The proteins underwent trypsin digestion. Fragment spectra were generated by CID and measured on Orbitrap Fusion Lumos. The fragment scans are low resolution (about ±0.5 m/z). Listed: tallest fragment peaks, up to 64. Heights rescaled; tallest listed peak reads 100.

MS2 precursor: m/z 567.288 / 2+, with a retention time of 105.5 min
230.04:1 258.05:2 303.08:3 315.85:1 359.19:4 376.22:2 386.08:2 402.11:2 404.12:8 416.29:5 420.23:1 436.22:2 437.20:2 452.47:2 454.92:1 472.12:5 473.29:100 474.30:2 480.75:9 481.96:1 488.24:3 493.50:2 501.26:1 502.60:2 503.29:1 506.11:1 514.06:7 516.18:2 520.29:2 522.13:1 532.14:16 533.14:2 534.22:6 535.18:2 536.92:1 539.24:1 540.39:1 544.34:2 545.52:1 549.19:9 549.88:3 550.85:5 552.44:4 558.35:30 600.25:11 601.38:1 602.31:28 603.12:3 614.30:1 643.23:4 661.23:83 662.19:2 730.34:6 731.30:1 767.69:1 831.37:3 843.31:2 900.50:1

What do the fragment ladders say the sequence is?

The 2+ precursor at m/z 567.288 corresponds to a neutral mass of 1132.561 Da.

y ladder, starting at 19.018 for water plus a proton, read from the C-terminus:
y1 376.22: +357.20 = K(+229.16)
y2 473.29: +97.07 = P
y3 602.31: +129.02 = E
y4 730.34: +128.03 = Q
y5 831.37: +101.03 = T
The whole peptide (MH+) lies 302.20 above the last y ion, matching a gap, left open

b-ion ladder, read starting at the N-terminus, from a single proton (1.007):
b(n) 303.08: +302.07 = a gap, left open
b(n) 404.12: +101.04 = T
b(n) 532.14: +128.02 = Q
b(n) 661.23: +129.09 = E
From: last b ion; to: whole peptide (MH+ - H2O); difference: 454.33 = tentatively K(+229.16) + P, order unknown

These singly charged ions give only part of the sequence: {302.07}TQEPK(tmt).

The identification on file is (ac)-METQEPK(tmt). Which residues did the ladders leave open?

Gap 302.07 -> (ac)-ME (302.094)
Peptide mass: 1132.564 Da (calculated).

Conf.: 0.99
Ion assignments: 303.08: b2; 359.19: y1-17; 376.22: y1; 404.12: b3; 416.29: y5^2; 473.29: y2; 474.30: y2+i; 480.75: y6^2; 514.06: b4-18; 532.14: b4; 533.14: b4+i; 558.35: precursor-18^2; 602.31: y3; 603.12: y3+i; 643.23: b5-18; 661.23: b5; 662.19: b5+i; 730.34: y4; 731.30: y4+i; 831.37: y5